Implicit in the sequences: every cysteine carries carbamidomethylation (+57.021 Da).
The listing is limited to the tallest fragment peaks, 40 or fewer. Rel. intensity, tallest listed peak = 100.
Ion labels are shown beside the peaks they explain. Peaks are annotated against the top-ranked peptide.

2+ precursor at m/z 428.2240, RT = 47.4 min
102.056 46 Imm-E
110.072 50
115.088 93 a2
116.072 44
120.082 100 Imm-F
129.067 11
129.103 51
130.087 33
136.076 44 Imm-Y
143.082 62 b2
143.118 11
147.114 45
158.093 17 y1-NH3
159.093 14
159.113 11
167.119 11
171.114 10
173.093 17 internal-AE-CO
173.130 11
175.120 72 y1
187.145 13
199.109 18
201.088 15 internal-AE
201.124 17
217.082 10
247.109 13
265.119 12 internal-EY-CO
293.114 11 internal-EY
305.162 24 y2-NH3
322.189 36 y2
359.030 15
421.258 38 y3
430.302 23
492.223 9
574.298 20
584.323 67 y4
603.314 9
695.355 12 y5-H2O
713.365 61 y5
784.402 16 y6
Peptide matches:
#1 AAEYVFR | 99%
Modifications: none
Formula: C40H58N10O11
Monoisotopic mass: 854.4287 Da
Error: +5.6 ppm
Intensity explained: 62%
Source protein: Smr domain-containing protein (CAALFM_C206920CA, Q59Z54)
Residues: 82-88
Protein's organism: Candida albicans
Order not shown by the fragments: none

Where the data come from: Biological source: Candida albicans. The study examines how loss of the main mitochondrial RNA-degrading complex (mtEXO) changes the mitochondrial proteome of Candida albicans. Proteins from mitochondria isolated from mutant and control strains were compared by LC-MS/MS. Recorded for this sample: material: isolated mitochondria; extract: FASP trypsin digest. Digestion of the proteins employed trypsin. Instrument: LTQ Orbitrap Elite (fragmentation by HCD).